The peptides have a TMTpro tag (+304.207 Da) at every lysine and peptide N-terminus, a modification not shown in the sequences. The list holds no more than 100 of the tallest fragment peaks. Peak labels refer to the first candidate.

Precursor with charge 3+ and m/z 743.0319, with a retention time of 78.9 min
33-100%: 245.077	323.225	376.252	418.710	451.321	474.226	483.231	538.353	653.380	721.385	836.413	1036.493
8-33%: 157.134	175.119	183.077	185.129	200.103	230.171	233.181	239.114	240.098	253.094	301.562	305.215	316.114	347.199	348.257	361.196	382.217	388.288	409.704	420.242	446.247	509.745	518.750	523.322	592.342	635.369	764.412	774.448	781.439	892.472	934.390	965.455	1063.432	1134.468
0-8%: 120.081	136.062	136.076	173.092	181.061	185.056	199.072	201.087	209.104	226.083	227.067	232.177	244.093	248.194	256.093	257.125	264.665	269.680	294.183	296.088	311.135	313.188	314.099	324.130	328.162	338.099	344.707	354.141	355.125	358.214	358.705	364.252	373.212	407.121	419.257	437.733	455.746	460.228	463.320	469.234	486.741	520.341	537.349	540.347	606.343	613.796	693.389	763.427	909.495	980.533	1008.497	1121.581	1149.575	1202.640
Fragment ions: 451.321: y1, 538.353: y2, 269.680: y2^2+, 653.380: y3, 781.439: y4, 909.495: y5, 980.533: y6, 376.252: b1, 523.322: b2, 934.390: b5, 1063.432: b6, 1134.468: b7, 520.341: y2-18, 635.369: y3-18, 763.427: y4-18, 764.412: y4-17, 382.217: y4-18^2+, 892.472: y5-17, 446.247: y5-18^2+, 592.342: b3-98, 721.385: b4-98, 836.413: b5-98, 965.455: b6-98, 1036.493: b7-98, 1149.575: b8-98, 348.257: a1, 157.134: internal AL-28, 173.092: internal EA-28, 183.077: internal EA-18, 185.129: internal AL, 200.103: internal AQ, 201.087: internal EA, 227.067: internal ED-18, 244.093: internal QD, 245.077: internal ED, 257.125: internal QQ, 313.188: internal LAQ, 316.114: internal DEA, 328.162: internal AQQ, 120.081: F immonium, 305.215: intact tag
Putative IDs:
1. AFS(ph)EDEALAQQDSK - 0.99
Molecular formula: C80[13C]14H150N19[15N]4O36P; Precursor mass error: +1.6 ppm; Intensity explained: 55%; Cleavages seen: 11 of 13; From protein: Rho GTPase-activating protein 39 (Arhgap39, P59281); Position in protein: 595-608; Species: Mus musculus; Neutral mass: 2226.074 Da; Order not fixed by the main ion series: S3-D5

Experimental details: The biological source of the sample is Mus musculus. Experimental condition: material: brain. Digestion protease: trypsin. The instrument in this experiment was Q Exactive HF; ions were fragmented by HCD.